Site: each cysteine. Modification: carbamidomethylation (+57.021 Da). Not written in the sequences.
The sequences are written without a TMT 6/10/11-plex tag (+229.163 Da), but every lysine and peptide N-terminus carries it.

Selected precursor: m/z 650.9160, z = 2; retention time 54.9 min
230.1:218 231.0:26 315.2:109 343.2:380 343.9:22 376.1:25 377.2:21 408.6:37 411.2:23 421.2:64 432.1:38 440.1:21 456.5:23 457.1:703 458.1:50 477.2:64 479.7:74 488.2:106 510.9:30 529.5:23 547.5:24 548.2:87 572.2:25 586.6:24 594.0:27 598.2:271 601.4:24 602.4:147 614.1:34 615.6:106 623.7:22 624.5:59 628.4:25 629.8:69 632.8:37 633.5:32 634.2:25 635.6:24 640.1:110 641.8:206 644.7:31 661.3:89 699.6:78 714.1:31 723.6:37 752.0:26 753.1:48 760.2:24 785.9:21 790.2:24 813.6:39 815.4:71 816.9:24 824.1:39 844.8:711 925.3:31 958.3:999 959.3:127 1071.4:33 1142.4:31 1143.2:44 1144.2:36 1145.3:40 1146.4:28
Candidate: LPAELATK, 99%
PTMs: only the fixed ones | Calculated mass: 1299.8168 Da | Error: +0.5 ppm | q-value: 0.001 | Source protein: CMP-N-acetylneuraminate-beta-1,4-galactoside alpha-2,3-sialyltransferase (St3gal3, P97325) | Location: 69-76 | Measured neutral mass: 1299.817 Da | Residues the ladder does not order: none
Annotation:
315.2  a1+
343.2  b1+
376.1  y1+
440.1  b2+
477.2  y2+
548.2  y3+
640.1  b4+
641.8  parent-H2O++
661.3  y4+
790.2  y5+
925.3  b7+
958.3  y7+
959.3  y7+ isotope

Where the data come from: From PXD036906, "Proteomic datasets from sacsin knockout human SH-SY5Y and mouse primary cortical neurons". Origin (species): Mus musculus. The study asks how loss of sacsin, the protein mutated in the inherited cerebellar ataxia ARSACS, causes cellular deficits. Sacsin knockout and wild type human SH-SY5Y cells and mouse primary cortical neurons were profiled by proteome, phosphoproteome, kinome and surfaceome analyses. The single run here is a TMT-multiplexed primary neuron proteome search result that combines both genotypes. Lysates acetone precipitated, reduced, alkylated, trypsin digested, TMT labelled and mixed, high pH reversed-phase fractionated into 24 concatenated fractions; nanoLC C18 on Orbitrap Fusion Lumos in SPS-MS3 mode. Digest: trypsin. Fragmentation was done with CID. Fragment m/z values are accurate only to about 0.5.